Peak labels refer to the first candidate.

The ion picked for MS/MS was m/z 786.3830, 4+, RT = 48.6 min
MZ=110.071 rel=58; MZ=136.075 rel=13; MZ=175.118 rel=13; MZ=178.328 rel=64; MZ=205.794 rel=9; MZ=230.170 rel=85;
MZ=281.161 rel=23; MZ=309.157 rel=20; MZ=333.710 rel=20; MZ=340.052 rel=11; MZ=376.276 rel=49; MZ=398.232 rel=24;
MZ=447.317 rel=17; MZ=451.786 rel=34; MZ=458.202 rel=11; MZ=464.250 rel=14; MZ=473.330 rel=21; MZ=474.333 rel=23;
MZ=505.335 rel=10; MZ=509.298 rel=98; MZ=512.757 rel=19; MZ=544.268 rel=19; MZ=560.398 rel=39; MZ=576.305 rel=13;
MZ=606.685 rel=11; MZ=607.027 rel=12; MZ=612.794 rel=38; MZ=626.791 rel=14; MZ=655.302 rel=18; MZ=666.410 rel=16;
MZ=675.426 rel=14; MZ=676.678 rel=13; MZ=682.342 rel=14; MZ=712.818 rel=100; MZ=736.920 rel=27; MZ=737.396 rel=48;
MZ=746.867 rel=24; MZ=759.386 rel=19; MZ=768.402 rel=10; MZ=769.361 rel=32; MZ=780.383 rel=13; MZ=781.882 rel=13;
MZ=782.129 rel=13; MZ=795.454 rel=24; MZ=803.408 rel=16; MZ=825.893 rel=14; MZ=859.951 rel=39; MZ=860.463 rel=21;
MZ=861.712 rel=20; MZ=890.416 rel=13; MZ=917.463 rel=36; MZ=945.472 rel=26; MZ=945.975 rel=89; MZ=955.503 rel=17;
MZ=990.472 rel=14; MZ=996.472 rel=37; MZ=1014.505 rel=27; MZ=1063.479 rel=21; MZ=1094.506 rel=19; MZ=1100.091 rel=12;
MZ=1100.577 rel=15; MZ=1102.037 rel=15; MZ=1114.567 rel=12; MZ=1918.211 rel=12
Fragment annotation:
ion	m/z
immonium H	110.071
intact tag	230.170
b3^2	333.710
y1	376.276
b4^2	398.232
y2	447.317
y6^2	451.786
internal ADDR	458.202
y7^2	509.298
y3	560.398
b7^2	626.791
b8^2	655.302
b3	666.410
y4	675.426
y16^3	676.678
y10^2	682.342
b9^2	712.818
y11^2	746.867
b10^2	769.361
p-H2O^4	781.882
p-NH3^4	782.129
b4	795.454
y12^2	803.408
b11^2	825.893
y13^2	859.951
b19^3	861.712
b12^2	890.416
y14^2	917.463
y15^2	945.975
y16^2	1014.505
b15^2	1063.479
y17^2	1094.506
Plausible peptides:
1. [TMT6plex]-VHK[Lactyl]EC[Carbamidomethyl]C[Carbamidomethyl]HGDLLEC[Carbamidomethyl]ADDRADLAK[TMT6plex] (prob. 70%)

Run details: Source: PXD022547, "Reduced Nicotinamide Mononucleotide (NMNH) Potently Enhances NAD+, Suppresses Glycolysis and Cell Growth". Taxon: Homo sapiens. Experimental condition: material: cultured cells. The proteins underwent trypsin digestion. Acquisition: HCD on Orbitrap Fusion Lumos.